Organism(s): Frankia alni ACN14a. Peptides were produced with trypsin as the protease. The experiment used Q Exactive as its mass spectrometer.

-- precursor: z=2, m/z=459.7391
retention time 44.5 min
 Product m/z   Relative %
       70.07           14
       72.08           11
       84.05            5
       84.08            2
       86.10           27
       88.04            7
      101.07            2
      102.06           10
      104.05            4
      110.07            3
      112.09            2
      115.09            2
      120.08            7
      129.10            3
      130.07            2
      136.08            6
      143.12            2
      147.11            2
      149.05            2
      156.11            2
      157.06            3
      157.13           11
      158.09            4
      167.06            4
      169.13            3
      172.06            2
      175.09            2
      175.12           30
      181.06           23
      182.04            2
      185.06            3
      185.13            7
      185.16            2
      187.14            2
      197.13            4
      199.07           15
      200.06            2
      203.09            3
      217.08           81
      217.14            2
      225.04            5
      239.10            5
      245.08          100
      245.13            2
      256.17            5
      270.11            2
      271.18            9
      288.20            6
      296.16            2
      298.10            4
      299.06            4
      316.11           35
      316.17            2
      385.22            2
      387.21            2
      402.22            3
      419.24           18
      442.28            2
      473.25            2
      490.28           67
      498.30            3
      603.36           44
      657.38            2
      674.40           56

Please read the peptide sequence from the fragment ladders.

The neutral mass is 917.464 Da for the 2+ precursor at m/z 459.7391.

y series read C-terminus first; origin at water plus a proton (19.018):
y1 175.12: +156.10 = R
y2 288.20: +113.08 = L/I
y3 419.24: +131.04 = M
y4 490.28: +71.04 = A
y5 603.36: +113.08 = L/I
y6 674.40: +71.04 = A
Final y -> MH+: 244.07 = a gap (could be D + E, or M(+15.99) + P, in either order)

b ladder from the N-terminus, baseline proton = 1.007:
b2 245.08: +244.07 = a gap (could be D + E, or M(+15.99) + P, in either order)
b3 316.11: +71.03 = A

Sequence with mass gaps: (244.07 Da)ALAMLR. Leu and Ile weigh the same, so both are written L.

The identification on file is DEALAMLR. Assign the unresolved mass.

DE accounts for the 244.07 gap (calc. 244.070).
The whole peptide comes to 917.464 Da, against 917.464 measured.

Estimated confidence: very strong
Assignments: 84.05 -> immonium E-H2O; 86.10 -> immonium L/I; 88.04 -> a1; 102.06 -> immonium E; 104.05 -> immonium M; 112.09 -> immonium R-NH3; 157.13 -> internal AL-CO; 158.09 -> y1-NH3; 175.09 -> internal AM-CO; 175.12 -> y1; 185.13 -> internal AL; 203.09 -> internal AM; 217.08 -> a2; 217.14 -> internal ML-CO; 245.08 -> b2; 245.13 -> internal ML; 256.17 -> internal ALA; 271.18 -> y2-NH3; 288.20 -> y2; 298.10 -> b3-H2O; 316.11 -> b3; 316.17 -> internal LAM; 387.21 -> internal ALAM; 402.22 -> y3-NH3; 419.24 -> y3; 473.25 -> y4-NH3; 490.28 -> y4; 603.36 -> y5; 674.40 -> y6